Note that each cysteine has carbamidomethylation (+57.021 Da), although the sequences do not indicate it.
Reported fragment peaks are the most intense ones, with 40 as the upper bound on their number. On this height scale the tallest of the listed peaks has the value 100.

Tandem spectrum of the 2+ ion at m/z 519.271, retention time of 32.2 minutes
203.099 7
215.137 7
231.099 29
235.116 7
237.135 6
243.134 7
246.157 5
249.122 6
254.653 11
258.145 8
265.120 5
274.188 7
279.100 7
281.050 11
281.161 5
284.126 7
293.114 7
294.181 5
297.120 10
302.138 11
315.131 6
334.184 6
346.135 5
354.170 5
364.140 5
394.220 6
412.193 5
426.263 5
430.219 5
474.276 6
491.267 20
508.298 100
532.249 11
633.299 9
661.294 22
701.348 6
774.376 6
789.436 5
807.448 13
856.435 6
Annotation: 203.099 a2 | 231.099 b2 | 237.135 int. HV | 254.653 y4²⁺ | 274.188 y2 | 284.126 b3-H2O | 302.138 b3 | 394.220 y3-NH3 | 491.267 y4-NH3 | 508.298 y4 | 789.436 y7-H2O | 807.448 y7
Sequence: TEALDPHVR
Chance of being right: 0.90
Share of listed intensity explained: 53%
Bond coverage: 4 of 8
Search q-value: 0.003
Neutral mass: 1036.527 Da

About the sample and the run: Sample: Arabidopsis thaliana. Experimental condition: extract: IgG bead affinity purification, in-gel tryptic digest. The digest was prepared with trypsin. Instrument: maXis.